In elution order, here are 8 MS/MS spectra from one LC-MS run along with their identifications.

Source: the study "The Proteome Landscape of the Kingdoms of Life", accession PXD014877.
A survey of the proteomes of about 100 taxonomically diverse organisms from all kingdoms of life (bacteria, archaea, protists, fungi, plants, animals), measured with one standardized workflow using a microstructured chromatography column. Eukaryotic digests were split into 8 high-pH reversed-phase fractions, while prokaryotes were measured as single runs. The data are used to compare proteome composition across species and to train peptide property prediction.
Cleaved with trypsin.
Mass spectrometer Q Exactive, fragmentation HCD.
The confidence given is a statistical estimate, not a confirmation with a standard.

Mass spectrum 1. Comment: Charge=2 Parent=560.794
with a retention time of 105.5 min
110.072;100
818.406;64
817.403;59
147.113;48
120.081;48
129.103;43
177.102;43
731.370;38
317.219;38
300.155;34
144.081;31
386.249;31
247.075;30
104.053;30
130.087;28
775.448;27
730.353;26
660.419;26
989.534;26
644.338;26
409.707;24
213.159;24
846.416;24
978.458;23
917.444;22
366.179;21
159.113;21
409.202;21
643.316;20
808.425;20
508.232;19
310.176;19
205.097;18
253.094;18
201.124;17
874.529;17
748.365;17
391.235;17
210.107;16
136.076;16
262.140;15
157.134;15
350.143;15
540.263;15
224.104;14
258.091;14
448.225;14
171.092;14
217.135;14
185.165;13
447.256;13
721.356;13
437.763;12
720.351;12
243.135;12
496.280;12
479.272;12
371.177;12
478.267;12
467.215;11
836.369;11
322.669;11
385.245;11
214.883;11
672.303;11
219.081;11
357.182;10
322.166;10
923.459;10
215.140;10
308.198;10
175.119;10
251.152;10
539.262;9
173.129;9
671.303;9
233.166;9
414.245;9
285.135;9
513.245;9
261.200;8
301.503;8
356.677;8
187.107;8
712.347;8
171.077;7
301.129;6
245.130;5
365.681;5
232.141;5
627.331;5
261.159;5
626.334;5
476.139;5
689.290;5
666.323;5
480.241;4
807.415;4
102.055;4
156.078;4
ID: MDVDLRPFK
Estimated probability: 0.99
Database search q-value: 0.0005
Marked peaks:
147.113  y1
120.081  F immonium
129.103  y1-H2O
247.075  b2
104.053  M immonium
130.087  y1-NH3
775.448  y6
730.353  b6
660.419  y5
989.534  y8
874.529  y7
391.235  y3
437.763  y7^2
219.081  a2
356.677  b6-H2O^2
712.347  b6-H2O
365.681  b6^2

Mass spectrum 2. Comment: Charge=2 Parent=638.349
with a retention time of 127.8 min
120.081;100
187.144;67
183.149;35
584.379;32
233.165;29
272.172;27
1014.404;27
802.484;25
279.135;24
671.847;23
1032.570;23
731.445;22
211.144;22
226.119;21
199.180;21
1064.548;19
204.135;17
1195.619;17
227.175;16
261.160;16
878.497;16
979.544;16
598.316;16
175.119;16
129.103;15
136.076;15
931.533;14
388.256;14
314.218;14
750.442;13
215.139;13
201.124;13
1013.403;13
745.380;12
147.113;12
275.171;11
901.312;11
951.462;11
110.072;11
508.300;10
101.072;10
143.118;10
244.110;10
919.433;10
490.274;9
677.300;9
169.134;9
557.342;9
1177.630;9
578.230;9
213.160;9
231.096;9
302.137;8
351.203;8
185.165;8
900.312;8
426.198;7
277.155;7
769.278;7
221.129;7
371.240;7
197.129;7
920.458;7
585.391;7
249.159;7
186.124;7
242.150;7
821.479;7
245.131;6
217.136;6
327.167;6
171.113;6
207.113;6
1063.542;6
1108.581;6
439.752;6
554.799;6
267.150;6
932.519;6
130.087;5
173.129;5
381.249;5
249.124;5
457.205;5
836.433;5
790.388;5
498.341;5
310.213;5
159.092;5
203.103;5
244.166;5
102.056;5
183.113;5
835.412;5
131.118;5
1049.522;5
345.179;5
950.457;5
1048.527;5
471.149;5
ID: GSVTEAFPVLAGK
Estimated probability: 0.99
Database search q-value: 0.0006
Marked peaks:
120.081  F immonium
584.379  y6
802.484  y8
1032.570  y10
731.445  y7
226.119  b3-H2O
204.135  y2
129.103  y1-H2O
931.533  y9
388.256  y4
147.113  y1
275.171  y3
302.137  internal TEA
186.124  y2-H2O
242.150  internal LAG
327.167  b4-H2O
130.087  y1-NH3
381.249  internal PVLA
310.213  internal PVL
102.056  E immonium
345.179  b4

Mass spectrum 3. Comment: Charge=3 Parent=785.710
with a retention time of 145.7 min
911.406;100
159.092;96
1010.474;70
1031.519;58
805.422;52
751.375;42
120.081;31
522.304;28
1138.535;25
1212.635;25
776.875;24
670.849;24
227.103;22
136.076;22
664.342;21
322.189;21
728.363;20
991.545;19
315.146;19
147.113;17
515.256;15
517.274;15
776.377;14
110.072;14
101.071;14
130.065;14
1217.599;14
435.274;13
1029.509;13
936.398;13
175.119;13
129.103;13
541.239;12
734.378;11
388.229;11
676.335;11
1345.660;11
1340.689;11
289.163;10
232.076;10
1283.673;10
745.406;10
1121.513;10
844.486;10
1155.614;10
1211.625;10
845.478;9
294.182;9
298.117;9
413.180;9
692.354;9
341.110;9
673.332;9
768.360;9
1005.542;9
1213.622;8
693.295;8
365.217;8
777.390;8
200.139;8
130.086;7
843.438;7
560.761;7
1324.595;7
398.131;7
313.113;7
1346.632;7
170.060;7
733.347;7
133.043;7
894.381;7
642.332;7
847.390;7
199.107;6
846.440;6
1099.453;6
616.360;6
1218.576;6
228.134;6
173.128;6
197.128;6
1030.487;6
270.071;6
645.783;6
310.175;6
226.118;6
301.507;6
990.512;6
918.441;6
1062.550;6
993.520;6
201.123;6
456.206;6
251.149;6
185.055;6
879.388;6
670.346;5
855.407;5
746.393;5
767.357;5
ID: ALHISPDAPEWQVC[Carbamidomethyl]SFEVNR
Estimated probability: 0.99
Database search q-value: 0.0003
Marked peaks:
911.406  y7
159.092  W immonium
1010.474  y8
1031.519  b10
805.422  b8
751.375  y6
120.081  F immonium
522.304  b5
1138.535  y9
227.103  internal PE
664.342  y5
322.189  b3
315.146  internal WQ
517.274  y4
110.072  H immonium
101.071  Q immonium
1217.599  b11
435.274  b4
175.119  y1
541.239  internal PEWQ
734.378  b7
388.229  y3
1345.660  b12
289.163  y2
1121.513  y9-NH3
413.180  internal PEW
673.332  b12^2
200.139  internal QV-CO
560.761  y9-H2O^2
133.043  C(cam) immonium
894.381  y7-NH3
199.107  internal PE-CO
228.134  internal QV
173.128  internal IS-CO
201.123  internal IS
456.206  y7^2
251.149  internal LH

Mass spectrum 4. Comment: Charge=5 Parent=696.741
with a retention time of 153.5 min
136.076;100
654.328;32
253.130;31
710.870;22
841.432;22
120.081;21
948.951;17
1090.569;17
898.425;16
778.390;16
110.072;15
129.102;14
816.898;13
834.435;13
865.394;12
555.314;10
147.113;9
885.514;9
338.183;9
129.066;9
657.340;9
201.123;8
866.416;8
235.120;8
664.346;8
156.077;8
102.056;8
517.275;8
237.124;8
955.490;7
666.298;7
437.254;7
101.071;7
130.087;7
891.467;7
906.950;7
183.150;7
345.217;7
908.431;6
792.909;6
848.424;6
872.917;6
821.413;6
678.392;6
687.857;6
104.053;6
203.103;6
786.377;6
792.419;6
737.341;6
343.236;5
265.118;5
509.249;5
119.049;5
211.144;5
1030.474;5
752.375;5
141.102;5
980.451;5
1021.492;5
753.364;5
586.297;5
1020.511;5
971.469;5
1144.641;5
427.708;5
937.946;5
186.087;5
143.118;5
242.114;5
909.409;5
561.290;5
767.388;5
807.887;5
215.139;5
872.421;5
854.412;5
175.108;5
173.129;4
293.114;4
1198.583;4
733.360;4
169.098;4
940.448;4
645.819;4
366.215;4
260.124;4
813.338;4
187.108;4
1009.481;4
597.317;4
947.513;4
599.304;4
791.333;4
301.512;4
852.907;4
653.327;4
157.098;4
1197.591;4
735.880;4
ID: KPSLEPDKPAEDIYTYEEFHPFLFSQHSK
Estimated probability: 0.99
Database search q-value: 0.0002
Marked peaks:
136.076  Y immonium
654.328  b12^2
710.870  b13^2
120.081  F immonium
948.951  y15^2
1090.569  y9
898.425  y14^2
110.072  H immonium
129.102  y1-H2O
816.898  y13^2
555.314  b5
147.113  y1
201.123  internal SL
235.120  internal HP
102.056  E immonium
237.124  internal YT-CO
101.071  Q immonium
130.087  y1-NH3
687.857  y11^2
265.118  internal YT
1030.474  y16^2
752.375  y12^2
141.102  internal PA-CO
980.451  b17-NH3^2
1021.492  y16-H2O^2
586.297  y5
767.388  b7
807.887  y13-H2O^2
173.129  internal SL-CO
293.114  internal YE
733.360  y6
169.098  internal PA
940.448  y15-NH3^2
645.819  b12-NH3^2
157.098  b3^2

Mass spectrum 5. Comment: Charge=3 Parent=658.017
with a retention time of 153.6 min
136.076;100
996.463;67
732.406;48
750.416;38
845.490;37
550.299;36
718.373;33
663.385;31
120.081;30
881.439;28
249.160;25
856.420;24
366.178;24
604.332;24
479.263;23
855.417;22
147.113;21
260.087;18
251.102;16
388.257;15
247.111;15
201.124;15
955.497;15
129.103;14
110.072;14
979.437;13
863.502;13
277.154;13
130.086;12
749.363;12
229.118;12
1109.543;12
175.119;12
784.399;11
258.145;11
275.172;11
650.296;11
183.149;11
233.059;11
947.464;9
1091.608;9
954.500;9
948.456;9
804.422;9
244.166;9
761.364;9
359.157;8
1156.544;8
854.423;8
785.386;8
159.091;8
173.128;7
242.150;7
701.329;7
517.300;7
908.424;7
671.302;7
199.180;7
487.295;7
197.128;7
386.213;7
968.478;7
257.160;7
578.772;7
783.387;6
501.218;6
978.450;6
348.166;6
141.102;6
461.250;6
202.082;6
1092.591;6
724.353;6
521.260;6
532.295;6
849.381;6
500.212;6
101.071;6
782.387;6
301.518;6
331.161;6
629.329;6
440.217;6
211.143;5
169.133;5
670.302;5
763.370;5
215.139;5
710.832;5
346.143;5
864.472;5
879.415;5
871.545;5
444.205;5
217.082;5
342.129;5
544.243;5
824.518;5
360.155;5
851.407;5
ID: EVHIAISLIDYNSELQK
Estimated probability: 0.99
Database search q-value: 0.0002
Marked peaks:
136.076  Y immonium
996.463  y8
732.406  b7-H2O
750.416  b7
845.490  b8-H2O
550.299  b5
718.373  y6
663.385  b6
881.439  y7
366.178  b3
604.332  y5
479.263  b4
147.113  y1
388.257  y3
201.124  a2
129.103  y1-H2O
110.072  H immonium
979.437  y8-NH3
863.502  b8
130.086  y1-NH3
229.118  b2
1109.543  y9
258.145  y2-NH3
275.172  y2
1091.608  b10
242.150  internal LQ
517.300  y4
257.160  y2-H2O
978.450  y8-H2O
348.166  b3-H2O
461.250  b4-H2O
202.082  internal NS
101.071  Q immonium
217.082  internal SE

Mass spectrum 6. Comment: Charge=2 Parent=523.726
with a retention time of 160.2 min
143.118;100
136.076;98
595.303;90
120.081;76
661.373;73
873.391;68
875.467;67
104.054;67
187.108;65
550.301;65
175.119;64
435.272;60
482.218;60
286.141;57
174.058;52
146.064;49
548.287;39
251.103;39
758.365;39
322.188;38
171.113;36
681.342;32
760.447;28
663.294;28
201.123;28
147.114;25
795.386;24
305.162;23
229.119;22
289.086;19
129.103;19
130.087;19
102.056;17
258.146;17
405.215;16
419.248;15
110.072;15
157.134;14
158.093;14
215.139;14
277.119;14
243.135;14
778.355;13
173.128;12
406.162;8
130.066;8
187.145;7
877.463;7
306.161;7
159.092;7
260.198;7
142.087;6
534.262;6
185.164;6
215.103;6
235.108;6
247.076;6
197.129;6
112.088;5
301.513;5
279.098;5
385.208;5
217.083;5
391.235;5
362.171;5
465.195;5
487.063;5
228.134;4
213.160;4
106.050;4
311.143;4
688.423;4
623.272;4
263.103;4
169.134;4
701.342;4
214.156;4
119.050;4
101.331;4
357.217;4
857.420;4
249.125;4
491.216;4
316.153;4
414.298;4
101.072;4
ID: [Acetyl]-MDYLC[Carbamidomethyl]FR
Estimated probability: 0.99
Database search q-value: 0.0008
Marked peaks:
136.076  Y immonium
595.303  y4
120.081  F immonium
873.391  y6
104.054  M immonium
175.119  y1
482.218  y3
174.058  b1
146.064  a1
758.365  y5
322.188  y2
305.162  y2-NH3
289.086  b2
158.093  y1-NH3
112.088  R-NH3 immonium
465.195  y3-NH3

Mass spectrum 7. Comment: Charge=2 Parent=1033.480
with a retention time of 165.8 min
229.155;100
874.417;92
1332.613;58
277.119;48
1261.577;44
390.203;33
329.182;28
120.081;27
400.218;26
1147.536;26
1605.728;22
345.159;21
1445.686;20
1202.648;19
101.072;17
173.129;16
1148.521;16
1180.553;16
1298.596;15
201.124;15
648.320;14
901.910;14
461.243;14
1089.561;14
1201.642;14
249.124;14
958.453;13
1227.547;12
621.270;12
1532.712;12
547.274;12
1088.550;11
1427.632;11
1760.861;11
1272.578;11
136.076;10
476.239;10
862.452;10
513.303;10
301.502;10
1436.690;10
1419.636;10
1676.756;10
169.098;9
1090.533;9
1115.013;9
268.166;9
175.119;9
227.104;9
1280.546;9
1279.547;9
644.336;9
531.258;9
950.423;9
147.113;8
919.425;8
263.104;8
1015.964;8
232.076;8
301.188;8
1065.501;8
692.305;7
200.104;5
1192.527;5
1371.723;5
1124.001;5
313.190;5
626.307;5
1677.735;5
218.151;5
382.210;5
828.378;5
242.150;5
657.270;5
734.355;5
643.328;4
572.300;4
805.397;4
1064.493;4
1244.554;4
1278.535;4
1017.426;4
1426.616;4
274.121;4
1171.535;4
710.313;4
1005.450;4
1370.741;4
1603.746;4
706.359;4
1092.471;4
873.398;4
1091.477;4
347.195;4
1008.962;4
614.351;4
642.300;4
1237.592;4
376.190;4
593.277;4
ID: FELAC[Carbamidomethyl]LANLC[Carbamidomethyl]PETAEEAK
Estimated probability: 0.99
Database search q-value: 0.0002
Marked peaks:
874.417  y8
1332.613  y12
277.119  b2
1261.577  y11
390.203  b3
329.182  y3-H2O
120.081  F immonium
1147.536  y10
1605.728  y14
345.159  internal LAC[Carbamidomethyl]
1445.686  y13
201.124  y2-NH3
648.320  y6
461.243  b4
249.124  a2
621.270  b5
547.274  y5
1272.578  b11-NH3
476.239  y4
1676.756  y15
227.104  internal PE
147.113  y1
919.425  b8
232.076  internal AC[Carbamidomethyl]
218.151  y2
657.270  internal PETAEE
734.355  b6
805.397  b7
1244.554  y11-NH3
1017.426  y9-NH3
274.121  internal C[Carbamidomethyl]L
706.359  a6
347.195  y3
593.277  a5

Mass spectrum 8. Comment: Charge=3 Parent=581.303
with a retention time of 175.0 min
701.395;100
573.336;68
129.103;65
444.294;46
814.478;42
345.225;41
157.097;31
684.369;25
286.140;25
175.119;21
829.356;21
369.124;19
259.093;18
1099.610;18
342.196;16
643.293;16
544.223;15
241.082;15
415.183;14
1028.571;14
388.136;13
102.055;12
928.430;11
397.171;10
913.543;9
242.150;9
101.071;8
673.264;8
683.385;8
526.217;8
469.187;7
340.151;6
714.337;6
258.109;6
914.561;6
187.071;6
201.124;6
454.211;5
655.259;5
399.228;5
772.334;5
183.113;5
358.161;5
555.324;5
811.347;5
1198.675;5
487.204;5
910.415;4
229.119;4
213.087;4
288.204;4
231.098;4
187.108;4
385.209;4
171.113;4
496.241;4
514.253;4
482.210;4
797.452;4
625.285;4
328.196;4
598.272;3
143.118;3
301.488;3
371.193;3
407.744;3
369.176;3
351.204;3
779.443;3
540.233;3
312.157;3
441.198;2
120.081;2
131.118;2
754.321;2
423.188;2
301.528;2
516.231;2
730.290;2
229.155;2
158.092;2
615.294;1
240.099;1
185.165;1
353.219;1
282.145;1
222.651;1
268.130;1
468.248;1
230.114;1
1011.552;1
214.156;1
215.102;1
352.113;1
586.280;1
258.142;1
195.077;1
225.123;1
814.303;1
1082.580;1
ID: GVEEEVADVLQEVGLR
Estimated probability: 0.99
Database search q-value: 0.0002
Marked peaks:
701.395  y6
573.336  y5
129.103  a2
444.294  y4
814.478  y7
345.225  y3
157.097  b2
684.369  y6-NH3
286.140  b3
175.119  y1
829.356  b8
259.093  internal EE
1099.610  y10
342.196  y6-H2O^2
643.293  b6
544.223  b5
241.082  internal EE-H2O
415.183  b4
1028.571  y9
388.136  internal EEE
102.055  E immonium
928.430  b9
397.171  b4-H2O
913.543  y8
242.150  internal LQ
101.071  Q immonium
683.385  y6-H2O
526.217  b5-H2O
340.151  internal VEE-H2O
714.337  b7
258.109  internal QE
187.071  internal AD
201.124  internal VE-CO
399.228  y7-NH3^2
358.161  internal VEE
555.324  y5-H2O
811.347  b8-H2O
1198.675  y11
487.204  internal VEEE
910.415  b9-H2O
229.119  internal VE
288.204  y2
231.098  internal EE-CO
187.108  internal DV-CO
385.209  internal VADV
171.113  internal VA
797.452  y7-NH3
625.285  b6-H2O
328.196  y3-NH3
143.118  internal VA-CO
371.193  internal LQE
407.744  y7^2
351.204  y6^2
516.231  a5
158.092  y1-NH3
240.099  internal QE-H2O
222.651  y4^2
268.130  b3-H2O
230.114  internal QE-CO
1011.552  y9-NH3
214.156  internal LQ-CO
215.102  internal DV
258.142  a3
1082.580  y10-NH3